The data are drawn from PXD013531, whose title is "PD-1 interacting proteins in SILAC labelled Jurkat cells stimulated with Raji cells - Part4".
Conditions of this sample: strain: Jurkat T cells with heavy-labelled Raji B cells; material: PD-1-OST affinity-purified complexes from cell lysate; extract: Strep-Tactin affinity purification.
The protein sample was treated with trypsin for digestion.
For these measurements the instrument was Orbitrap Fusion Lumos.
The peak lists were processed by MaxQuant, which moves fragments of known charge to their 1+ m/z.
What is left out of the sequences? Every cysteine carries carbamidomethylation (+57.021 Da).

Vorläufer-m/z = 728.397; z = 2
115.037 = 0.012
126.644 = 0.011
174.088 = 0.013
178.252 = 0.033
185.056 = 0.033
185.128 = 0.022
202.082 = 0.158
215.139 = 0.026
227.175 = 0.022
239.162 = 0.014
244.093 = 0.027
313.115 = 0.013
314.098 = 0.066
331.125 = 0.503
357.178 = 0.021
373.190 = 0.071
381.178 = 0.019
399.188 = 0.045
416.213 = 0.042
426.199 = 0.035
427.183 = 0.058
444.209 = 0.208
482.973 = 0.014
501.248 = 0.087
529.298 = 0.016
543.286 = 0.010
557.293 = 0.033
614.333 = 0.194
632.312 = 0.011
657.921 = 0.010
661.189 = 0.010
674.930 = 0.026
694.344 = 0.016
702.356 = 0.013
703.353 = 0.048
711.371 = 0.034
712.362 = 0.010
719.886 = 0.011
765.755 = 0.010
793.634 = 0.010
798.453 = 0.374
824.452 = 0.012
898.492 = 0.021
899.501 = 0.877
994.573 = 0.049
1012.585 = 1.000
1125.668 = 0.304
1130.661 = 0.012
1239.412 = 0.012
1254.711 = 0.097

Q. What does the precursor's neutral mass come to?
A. Neutral mass = 2 × (m/z − 1.00728) = 1454.779 Da.

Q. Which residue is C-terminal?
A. The residue is arginine (R).

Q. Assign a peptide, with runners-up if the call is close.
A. SNEILTAIIQGMR[+10.0083]
Certainty: very high
Alternatives: none

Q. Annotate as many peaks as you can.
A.
ion	m/z
y1	185.128
y3	373.190
y4	501.248
y5	614.333
y7	798.453
y8	899.501
y9	1012.585
y10	1125.668
y11	1254.711
b2	202.082
b3	331.125
b4	444.209
b5	557.293
y9-H2O	994.573
b2-NH3	185.056
b3-H2O	313.115
b3-NH3	314.098
b4-H2O	426.199
b4-NH3	427.183
b7-H2O	711.371
b8-H2O	824.452
a2	174.088
a4	416.213
a5	529.298
prec-NH3²⁺	719.886
internal LT	215.139
internal IL	227.175
internal NE	244.093
internal NEI	357.178

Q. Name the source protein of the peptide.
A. Importin subunit beta-1 (KPNB1, Q14974), residues 170 to 182.

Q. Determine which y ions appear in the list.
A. y1, y3, y4, y5, y7, y8, y9, y10 and y11.

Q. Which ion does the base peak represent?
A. Identity of m/z 1012.585: y9 - the last 9 residues (LTAIIQGMR), charge 1+.

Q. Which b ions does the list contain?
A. b2, b3, b4 and b5.